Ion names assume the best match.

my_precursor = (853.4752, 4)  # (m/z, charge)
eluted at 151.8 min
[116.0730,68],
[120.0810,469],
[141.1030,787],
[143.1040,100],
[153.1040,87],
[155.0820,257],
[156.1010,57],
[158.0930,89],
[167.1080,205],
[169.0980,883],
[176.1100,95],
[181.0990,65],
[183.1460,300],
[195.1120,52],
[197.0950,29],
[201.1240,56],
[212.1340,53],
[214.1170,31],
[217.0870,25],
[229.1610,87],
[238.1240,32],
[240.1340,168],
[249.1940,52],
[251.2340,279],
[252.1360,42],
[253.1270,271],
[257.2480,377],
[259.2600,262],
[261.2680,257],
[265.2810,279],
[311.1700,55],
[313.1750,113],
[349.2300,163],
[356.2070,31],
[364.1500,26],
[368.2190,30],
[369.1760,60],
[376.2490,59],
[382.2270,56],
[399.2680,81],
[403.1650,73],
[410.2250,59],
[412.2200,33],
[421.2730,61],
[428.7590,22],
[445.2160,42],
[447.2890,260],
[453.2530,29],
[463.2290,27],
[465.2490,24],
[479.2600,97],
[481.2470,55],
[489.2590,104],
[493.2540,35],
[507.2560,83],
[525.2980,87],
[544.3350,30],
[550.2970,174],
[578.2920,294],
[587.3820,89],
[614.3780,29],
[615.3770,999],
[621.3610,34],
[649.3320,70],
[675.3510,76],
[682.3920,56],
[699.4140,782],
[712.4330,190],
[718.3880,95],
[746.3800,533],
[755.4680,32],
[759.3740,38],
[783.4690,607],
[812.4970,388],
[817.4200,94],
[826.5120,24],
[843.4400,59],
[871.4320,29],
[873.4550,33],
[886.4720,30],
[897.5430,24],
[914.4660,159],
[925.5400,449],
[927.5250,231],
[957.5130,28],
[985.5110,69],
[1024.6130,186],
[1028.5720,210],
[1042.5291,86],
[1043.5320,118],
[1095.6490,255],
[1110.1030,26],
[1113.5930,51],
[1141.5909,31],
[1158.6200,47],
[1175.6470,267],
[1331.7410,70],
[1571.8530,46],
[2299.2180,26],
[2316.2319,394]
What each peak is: y6 = 699.4140; y7 +I = 812.4970; y8 +D = 927.5250; y9 +T = 1028.5720; y10 +F = 1175.6470; y12 +GV = 1331.7410; y23^2 = 1110.1030; y24 +P = 2316.2319; y24^2 = 1158.6200; b1 +(tmtpro)-A = 376.2490; b2 +A = 447.2890; b3 +P = 544.3350; b4 +A = 615.3770; b5 +P = 712.4330; b6 +A = 783.4690; b8 +AA = 925.5400; b9 +V = 1024.6130; b10 +A = 1095.6490; y1-NH3 = 158.0930; y6-NH3 = 682.3920; y24-NH3 = 2299.2180; a4 = 587.3820; a6 = 755.4680; a8 = 897.5430; AP-CO internal = 141.1030; PG internal = 155.0820; AP internal = 169.0980; PP internal = 195.1120; IS internal = 201.1240; AAA internal = 214.1170; APA internal = 240.1340; PPG internal = 252.1360; APAA internal = 311.1700; FTD internal = 364.1500; PISN internal = 412.2200; PAPAAG internal = 465.2490; PAPAAA internal = 479.2600; PPGPSA internal = 507.2560; imm(F) = 120.0810
Sequence: (tmtpro)-AAPAPAAAVAPPGPSAAPAPAAGVFTDIPISNIR
Reliability: 90%
Mods: a TMTpro tag on the N-terminus; Precursor error: +1.0 ppm; Intensity explained: 58%; Backbone bonds with an ion: 16 of 33; From protein: Acetyltransferase component of pyruvate dehydrogenase complex (Dlat, G3H2H5); Protein's organism: Cricetulus griseus; Neutral mass: 3409.872 Da

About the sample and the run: The sample was taken from Cricetulus griseus. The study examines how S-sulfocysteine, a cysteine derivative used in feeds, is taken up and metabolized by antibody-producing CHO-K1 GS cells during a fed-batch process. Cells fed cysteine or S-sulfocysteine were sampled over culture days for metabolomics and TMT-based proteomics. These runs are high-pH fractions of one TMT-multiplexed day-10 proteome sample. Experimental condition: run type: fraction series; strain: CHO-K1 GS; material: cells; extract: tryptic peptides, high pH reversed-phase fraction; fraction: fraction 4. Proteolysis: trypsin. Instrument for these spectra: timsTOF Pro.